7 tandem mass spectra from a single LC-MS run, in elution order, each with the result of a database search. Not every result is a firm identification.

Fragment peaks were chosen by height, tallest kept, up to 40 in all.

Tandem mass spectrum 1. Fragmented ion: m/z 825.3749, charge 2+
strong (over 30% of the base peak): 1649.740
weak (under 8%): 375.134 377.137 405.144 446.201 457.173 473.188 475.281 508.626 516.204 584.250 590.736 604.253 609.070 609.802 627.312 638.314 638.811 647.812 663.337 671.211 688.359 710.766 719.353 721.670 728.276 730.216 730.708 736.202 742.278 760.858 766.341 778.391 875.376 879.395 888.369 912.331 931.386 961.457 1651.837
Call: MNEVQSGQN[Deamidated]GEEAKK
Chance of being right: 0.45
Other contenders: MNEVQSGQ[Deamidated]NGEEAKK (0.10); other (0.45)
These differ only in where the modification sits.
What each peak is for the leading candidate: b3 at 375.134; b4-NH3 at 457.173; y4 at 475.281; b5-H2O at 584.250; y12++ at 638.314; y12++ 13C at 638.811; y9 at 961.457; precursor at 1649.740

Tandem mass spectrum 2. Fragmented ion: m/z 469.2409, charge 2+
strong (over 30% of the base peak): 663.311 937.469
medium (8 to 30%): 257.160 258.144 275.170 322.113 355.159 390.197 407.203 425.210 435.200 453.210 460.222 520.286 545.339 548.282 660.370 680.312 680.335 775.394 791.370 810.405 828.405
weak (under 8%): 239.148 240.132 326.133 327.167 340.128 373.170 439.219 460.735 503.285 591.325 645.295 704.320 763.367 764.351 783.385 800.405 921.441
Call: HS[Dehydrated]DIIDQK
Chance of being right: 0.50
Other contenders: HSD[Dehydrated]IIDQK (0.30); other (0.20)
These differ only in where the modification sits.
Protein: 2-oxoglutarate dehydrogenase E1 component (sucA, A0A0H3C4B5)
Organism: Caulobacter vibrioides
What each peak is for the leading candidate: y2-H2O at 257.160; y2-NH3 at 258.144; y2 at 275.170; b3 at 322.113; y3-NH3 at 373.170; y3 at 390.197; a4 at 407.203; b4 at 435.200; precursor-NH3++ at 460.735; y4 at 503.285; a5 at 520.286; b5 at 548.282; b6-H2O at 645.295; b6 at 663.311; a7 at 763.367; y7-NH3 at 783.385; b7 at 791.370; y7 at 800.405; precursor at 937.469

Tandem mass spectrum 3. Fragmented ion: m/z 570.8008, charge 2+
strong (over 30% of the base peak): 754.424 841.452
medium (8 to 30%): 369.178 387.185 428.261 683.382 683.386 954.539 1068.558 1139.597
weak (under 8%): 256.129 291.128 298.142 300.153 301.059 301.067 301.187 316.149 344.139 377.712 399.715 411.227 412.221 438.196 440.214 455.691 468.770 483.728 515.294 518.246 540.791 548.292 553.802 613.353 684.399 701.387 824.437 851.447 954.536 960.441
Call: ADISAAT[Dehydrated]TGPVR
Chance of being right: 0.20
Other contenders: ADISAATT[Dehydrated]GPVR (0.20); other (0.60)
These differ only in where the modification sits.
What each peak is for the leading candidate: internal AT[Dehydrated]T at 256.129; b3 at 300.153; internal DIS at 316.149; b4-H2O at 369.178; y8++ at 377.712; b4 at 387.185; y9-H2O++ at 412.221; y4 at 428.261; b5-H2O at 440.214; y10-H2O++ at 468.770; y7 at 683.382; y8 at 754.424; y9 at 841.452; y10 at 954.536

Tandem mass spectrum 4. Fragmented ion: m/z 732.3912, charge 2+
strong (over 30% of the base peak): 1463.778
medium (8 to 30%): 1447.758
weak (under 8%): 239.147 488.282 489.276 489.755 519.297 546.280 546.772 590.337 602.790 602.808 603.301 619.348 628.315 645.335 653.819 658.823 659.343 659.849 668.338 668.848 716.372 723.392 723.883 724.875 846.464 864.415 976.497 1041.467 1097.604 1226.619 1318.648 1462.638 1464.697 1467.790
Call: QKE[Dehydrated]HLNMLNNLK
Chance of being right: 0.35
Other contenders: other (0.65)
What each peak is: b2-H2O at 239.147; y4 at 488.282; b10++ at 602.790; b11++ at 659.343; y11-NH3++ at 659.849; precursor-H2O++ at 723.392; precursor-NH3++ at 723.883; y7 at 846.464; b8 at 976.497; precursor at 1463.778

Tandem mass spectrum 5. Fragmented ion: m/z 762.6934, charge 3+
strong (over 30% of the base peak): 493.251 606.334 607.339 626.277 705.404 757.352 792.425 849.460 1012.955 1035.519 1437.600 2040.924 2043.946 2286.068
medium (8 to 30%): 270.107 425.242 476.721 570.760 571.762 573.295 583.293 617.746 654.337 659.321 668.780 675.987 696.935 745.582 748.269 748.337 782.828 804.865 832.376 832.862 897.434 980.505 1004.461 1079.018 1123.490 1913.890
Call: MLQAAN[Deamidated]HQGGNQGEGSVLGGFGR
Chance of being right: 0.40
Other contenders: MLQ[Deamidated]AANHQGGNQGEGSVLGGFGR (0.15); MLQAANHQ[Deamidated]GGNQGEGSVLGGFGR (0.15); MLQAANHQGGN[Deamidated]QGEGSVLGGFGR (0.10); other (0.20)
These differ only in where the modification sits.
Protein: AIM24 family protein (CCNA_01172, A0A0H3C5S8)
Organism: Caulobacter vibrioides
What each peak is for the leading candidate: b9++ at 476.721; y5 at 493.251; y12-H2O++ at 573.295; y6 at 606.334; b12++ at 626.277; y14-NH3++ at 659.321; y7 at 705.404; b16-NH3++ at 782.828; y8 at 792.425; y9 at 849.460; y21-NH3++ at 1012.955; y11 at 1035.519; b11 at 1123.490; b14 at 1437.600; y20 at 1913.890; precursor at 2286.068

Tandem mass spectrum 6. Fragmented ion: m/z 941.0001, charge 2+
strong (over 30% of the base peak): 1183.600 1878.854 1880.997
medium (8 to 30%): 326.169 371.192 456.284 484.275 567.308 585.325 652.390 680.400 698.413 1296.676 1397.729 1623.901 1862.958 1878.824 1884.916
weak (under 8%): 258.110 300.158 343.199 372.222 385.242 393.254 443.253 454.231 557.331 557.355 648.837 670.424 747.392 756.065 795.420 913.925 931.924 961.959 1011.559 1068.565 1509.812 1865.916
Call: AGEIITIDGST[Dehydrated]GDILAGAPK
Chance of being right: 0.15
Other contenders: AGEIITIDGS[Dehydrated]TGDILAGAPK (0.10); AGEIITIDGSTGD[Dehydrated]ILAGAPK (0.10); other (0.65)
These differ only in where the modification sits.
What each peak is for the leading candidate: b3 at 258.110; internal GEI at 300.158; a4 at 343.199; b4 at 371.192; y4 at 372.222; y5 at 443.253; a5 at 456.284; b5 at 484.275; a6 at 557.331; b6-H2O at 567.308; b6 at 585.325; y14++ at 648.837; y7-NH3 at 652.390; b7-H2O at 680.400; b7 at 698.413; y16-NH3++ at 747.392; b8-H2O at 795.420; y11 at 1011.559; y12 at 1068.565; y13 at 1183.600; y14 at 1296.676; y15 at 1397.729; y17 at 1623.901; precursor at 1880.997

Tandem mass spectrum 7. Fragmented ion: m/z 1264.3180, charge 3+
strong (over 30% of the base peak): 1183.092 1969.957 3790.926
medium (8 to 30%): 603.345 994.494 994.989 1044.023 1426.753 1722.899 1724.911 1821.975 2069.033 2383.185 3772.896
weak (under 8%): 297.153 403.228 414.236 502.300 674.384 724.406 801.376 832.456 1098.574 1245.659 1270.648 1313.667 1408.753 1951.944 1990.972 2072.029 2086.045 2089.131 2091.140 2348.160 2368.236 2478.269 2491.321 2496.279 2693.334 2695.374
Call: ASGVVNTENLLNTLPQAVPGITSNVN[Ammonia-loss]NGSNGTATVDLR
Chance of being right: 0.10
Other contenders: ASGVVNTENLLNTLPQAVPGITSNVNN[Ammonia-loss]GSNGTATVDLR (0.10); ASGVVNTENLLNTLPQAVPGITSNVNNGSN[Ammonia-loss]GTATVDLR (0.10); other (0.70)
These differ only in where the modification sits.
What each peak is for the leading candidate: b4-H2O at 297.153; y3 at 403.228; b5 at 414.236; y4 at 502.300; y5 at 603.345; y6 at 674.384; y16++ at 801.376; y8 at 832.456; b11 at 1098.574; y24++ at 1183.092; b13 at 1313.667; b14-H2O at 1408.753; b14 at 1426.753; b17 at 1722.899; b18 at 1821.975; y20-H2O at 1951.944; y20 at 1969.957; y21 at 2069.033; b21 at 2089.131; y24-NH3 at 2348.160; y25 at 2478.269; y27 at 2693.334; precursor at 3790.926

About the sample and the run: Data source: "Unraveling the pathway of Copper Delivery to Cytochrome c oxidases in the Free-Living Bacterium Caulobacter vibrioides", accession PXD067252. Derived from Caulobacter vibrioides NA1000. Experimental condition: strain: NA1000; material: whole cells. Enzyme: trypsin. The instrument used was timsTOF Pro.